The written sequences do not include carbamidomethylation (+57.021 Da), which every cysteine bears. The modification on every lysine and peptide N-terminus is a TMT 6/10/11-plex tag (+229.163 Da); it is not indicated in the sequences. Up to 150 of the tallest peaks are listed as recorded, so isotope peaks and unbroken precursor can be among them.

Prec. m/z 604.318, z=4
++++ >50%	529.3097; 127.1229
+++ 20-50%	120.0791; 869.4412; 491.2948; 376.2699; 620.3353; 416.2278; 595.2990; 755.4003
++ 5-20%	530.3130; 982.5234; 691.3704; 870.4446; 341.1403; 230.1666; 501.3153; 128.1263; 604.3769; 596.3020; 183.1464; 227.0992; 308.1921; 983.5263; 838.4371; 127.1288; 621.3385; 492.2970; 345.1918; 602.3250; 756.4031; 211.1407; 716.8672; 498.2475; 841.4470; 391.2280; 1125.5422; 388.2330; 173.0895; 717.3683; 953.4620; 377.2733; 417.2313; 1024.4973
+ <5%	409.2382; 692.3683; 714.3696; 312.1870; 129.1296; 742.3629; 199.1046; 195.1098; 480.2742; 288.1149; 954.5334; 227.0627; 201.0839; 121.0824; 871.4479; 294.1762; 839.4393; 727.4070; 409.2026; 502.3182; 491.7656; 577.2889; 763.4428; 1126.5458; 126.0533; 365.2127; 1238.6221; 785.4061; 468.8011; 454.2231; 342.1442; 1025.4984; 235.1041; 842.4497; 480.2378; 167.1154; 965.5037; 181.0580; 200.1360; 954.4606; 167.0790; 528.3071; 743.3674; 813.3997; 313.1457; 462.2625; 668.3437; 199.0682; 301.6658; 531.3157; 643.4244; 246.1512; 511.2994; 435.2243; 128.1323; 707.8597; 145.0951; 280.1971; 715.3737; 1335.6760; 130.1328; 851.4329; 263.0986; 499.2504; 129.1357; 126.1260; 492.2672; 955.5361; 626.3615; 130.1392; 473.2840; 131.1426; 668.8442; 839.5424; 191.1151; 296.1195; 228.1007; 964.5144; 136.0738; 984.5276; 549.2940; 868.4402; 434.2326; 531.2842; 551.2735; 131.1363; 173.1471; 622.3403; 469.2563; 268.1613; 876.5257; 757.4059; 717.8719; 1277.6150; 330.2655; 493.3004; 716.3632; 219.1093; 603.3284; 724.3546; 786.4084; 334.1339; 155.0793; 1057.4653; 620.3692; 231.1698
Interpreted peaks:
m/z 376.2699: y1+
m/z 491.2948: y2+
m/z 246.1512: y2++
m/z 620.3353: y3+
m/z 691.3704: y4+
m/z 838.4371: y5+
m/z 953.4620: y6+
m/z 1024.4973: y7+
m/z 1125.5422: y8+
m/z 1238.6221: y9+
m/z 1335.6760: y10+
m/z 668.3437: y10++
m/z 716.8672: y11++
m/z 345.1918: b1+
m/z 416.2278: b2+
m/z 529.3097: b3+
m/z 626.3615: b4+
m/z 755.4003: b5+
m/z 869.4412: b6+
m/z 982.5234: b7+
m/z 473.2840: y2-H2O+
m/z 602.3250: y3-H2O+
m/z 301.6658: y3-H2O++
m/z 707.8597: y11-H2O++
m/z 511.2994: b3-H2O+
m/z 851.4329: b6-H2O+
m/z 964.5144: b7-H2O+
m/z 965.5037: b7-NH3+
m/z 388.2330: a2+
m/z 501.3153: a3+
m/z 727.4070: a5+
m/z 841.4470: a6+
m/z 954.5334: a7+
m/z 145.0951: TA-CO internal
m/z 155.0793: TA-H2O internal
m/z 167.1154: PP-CO internal
m/z 173.0895: TA internal
m/z 183.1464: IP-CO internal
m/z 191.1151: FA-CO internal
m/z 195.1098: PP internal
m/z 199.1046: PE-CO internal
m/z 201.0839: AE internal
m/z 211.1407: IP internal
m/z 219.1093: FA internal
m/z 227.0992: PE internal
m/z 235.1041: DF-CO internal
m/z 263.0986: DF internal
m/z 288.1149: TAD internal
m/z 294.1762: PLT-H2O internal
m/z 308.1921: LPP internal
m/z 312.1870: PLT internal
m/z 334.1339: ADF internal
m/z 341.1403: PEN internal
m/z 409.2382: PPLT internal
m/z 454.2231: IPEN internal
m/z 480.2742: PPLTA internal
m/z 498.2475: PLTAD internal
m/z 551.2735: PENLP internal
m/z 595.2990: PPLTAD internal
m/z 120.0791: imm(F)
m/z 230.1666: whole tag
m/z 126.1260: reporter ion
m/z 127.1229: reporter ion
m/z 127.1288: reporter ion
m/z 128.1263: reporter ion
m/z 128.1323: reporter ion
m/z 129.1296: reporter ion
m/z 129.1357: reporter ion
m/z 130.1328: reporter ion
m/z 130.1392: reporter ion
m/z 131.1363: reporter ion
m/z 131.1426: reporter ion
m/z 121.0824: imm(F) isotope
m/z 228.1007: PE internal isotope
m/z 231.1698: whole tag isotope
m/z 342.1442: PEN internal isotope
m/z 377.2733: y1+ isotope
m/z 417.2313: b2+ isotope
m/z 492.2970: y2+ isotope
m/z 493.3004: y2+ 2nd isotope
m/z 499.2504: PLTAD internal isotope
m/z 502.3182: a3+ isotope
m/z 530.3130: b3+ isotope
m/z 531.3157: b3+ 2nd isotope
m/z 596.3020: PPLTAD internal isotope
m/z 603.3284: y3-H2O+ isotope
m/z 621.3385: y3+ isotope
m/z 622.3403: y3+ 2nd isotope
m/z 668.8442: y10++ isotope
m/z 692.3683: y4+ isotope
m/z 717.3683: y11++ isotope
m/z 717.8719: y11++ 2nd isotope
m/z 756.4031: b5+ isotope
m/z 757.4059: b5+ 2nd isotope
m/z 839.4393: y5+ isotope
m/z 842.4497: a6+ isotope
m/z 870.4446: b6+ isotope
m/z 871.4479: b6+ 2nd isotope
m/z 954.4606: y6+ isotope
m/z 955.5361: a7+ isotope
m/z 983.5263: b7+ isotope
m/z 984.5276: b7+ 2nd isotope
m/z 1025.4984: y7+ isotope
m/z 1126.5458: y8+ isotope
Best match: DAIPENLPPLTADFAEDK
P(correct): 99%
Modifications: only the fixed ones
Theoretical neutral mass: 2413.2783 Da
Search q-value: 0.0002
Source protein: Albumin (ALB, P02769)
Taxon: Bos taurus

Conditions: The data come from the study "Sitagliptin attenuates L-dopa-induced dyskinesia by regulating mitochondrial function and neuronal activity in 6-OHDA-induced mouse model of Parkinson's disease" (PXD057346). The analysed material came from Mus musculus. Experimental condition: run type: fraction series; material: striatum; mixed conditions: vehicle + L-dopa and sitagliptin + L-dopa; fraction: fraction 11. Enzyme used for proteolysis: trypsin. Spectra from Orbitrap Exploris 240, fragmentation method HCD.